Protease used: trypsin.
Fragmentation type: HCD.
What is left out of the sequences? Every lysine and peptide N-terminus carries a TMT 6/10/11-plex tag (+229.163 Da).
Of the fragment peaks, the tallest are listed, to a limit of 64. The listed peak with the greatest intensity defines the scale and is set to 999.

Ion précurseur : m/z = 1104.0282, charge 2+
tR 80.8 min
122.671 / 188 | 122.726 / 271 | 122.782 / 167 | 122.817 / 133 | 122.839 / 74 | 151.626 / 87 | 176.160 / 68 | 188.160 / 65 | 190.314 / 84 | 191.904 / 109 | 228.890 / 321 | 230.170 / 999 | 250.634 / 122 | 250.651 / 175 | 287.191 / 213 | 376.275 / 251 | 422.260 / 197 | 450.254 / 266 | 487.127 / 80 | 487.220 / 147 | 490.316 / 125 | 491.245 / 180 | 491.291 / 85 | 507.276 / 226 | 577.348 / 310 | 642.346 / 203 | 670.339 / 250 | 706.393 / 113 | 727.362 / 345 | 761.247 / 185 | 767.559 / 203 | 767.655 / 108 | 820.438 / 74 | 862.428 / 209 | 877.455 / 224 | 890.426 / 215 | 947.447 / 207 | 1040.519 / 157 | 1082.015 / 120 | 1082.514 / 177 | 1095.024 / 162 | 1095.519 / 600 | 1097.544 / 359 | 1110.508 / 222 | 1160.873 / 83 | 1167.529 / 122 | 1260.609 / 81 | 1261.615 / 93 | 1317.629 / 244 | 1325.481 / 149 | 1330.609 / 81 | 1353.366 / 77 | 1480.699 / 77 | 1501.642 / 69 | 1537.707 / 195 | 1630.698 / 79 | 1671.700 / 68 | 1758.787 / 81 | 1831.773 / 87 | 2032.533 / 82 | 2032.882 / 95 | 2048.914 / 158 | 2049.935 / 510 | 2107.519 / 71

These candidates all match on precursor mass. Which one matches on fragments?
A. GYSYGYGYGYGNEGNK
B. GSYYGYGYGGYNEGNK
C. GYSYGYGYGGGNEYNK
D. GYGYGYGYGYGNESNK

GYGYGYGYGYGNESNK, labeled D.

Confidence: confident
Explained peaks: {"y1+": 376.28, "y2+": 490.32, "y3+": 577.35, "y4+": 706.39, "y5+": 820.44, "y6+": 877.46, "y7+": 1040.52, "y8+": 1097.54, "y9+": 1260.61, "y10+": 1317.63, "y11+": 1480.70, "y12+": 1537.71, "b1+": 287.19, "b2+": 450.25, "b3+": 507.28, "b4+": 670.34, "b5+": 727.36, "b6+": 890.43, "b7+": 947.45, "b8+": 1110.51, "b9+": 1167.53, "b10+": 1330.61, "b12+": 1501.64, "b13+": 1630.70, "b15+": 1831.77, "a2+": 422.26, "a4+": 642.35, "a6+": 862.43, "a8+": 1082.51, "precursor-H2O++": 1095.02, "precursor-NH3++": 1095.52, "intact tag": 230.17, "y9+ M+1": 1261.62}